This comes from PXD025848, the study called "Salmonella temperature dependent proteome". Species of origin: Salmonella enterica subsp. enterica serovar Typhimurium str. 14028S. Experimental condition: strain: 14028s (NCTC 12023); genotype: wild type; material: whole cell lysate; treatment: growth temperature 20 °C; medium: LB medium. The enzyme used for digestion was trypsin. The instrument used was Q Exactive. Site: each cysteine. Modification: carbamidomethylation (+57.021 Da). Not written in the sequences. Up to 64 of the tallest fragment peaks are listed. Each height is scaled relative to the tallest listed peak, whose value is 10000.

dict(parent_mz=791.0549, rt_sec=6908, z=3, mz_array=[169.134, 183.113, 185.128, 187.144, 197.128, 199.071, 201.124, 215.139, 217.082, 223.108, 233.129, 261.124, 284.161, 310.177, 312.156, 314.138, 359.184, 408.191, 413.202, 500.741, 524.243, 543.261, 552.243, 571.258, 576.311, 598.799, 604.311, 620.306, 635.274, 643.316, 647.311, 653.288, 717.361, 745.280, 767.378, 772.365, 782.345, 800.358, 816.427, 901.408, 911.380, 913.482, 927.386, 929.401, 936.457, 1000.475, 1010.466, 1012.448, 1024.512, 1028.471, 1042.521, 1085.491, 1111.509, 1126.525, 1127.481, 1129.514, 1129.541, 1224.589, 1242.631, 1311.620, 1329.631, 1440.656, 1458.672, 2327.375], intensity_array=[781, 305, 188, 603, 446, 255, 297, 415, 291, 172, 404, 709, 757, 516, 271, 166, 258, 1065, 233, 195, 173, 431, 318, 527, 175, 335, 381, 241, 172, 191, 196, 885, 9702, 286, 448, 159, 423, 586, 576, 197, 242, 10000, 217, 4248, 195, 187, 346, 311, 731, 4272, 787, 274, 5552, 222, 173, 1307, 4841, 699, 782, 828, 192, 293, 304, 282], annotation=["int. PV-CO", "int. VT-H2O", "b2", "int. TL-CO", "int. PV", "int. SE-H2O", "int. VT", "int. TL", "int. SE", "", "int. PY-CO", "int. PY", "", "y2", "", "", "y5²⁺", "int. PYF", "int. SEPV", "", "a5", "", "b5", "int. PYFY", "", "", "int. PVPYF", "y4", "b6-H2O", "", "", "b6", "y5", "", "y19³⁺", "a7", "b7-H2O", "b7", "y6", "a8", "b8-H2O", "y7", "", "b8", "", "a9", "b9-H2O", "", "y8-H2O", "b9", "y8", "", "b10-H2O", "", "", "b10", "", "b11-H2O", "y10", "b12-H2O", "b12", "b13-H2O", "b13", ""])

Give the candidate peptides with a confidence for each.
{"ALDDHTFEVTLSEPVPYFYK": "almost certain, 99%"}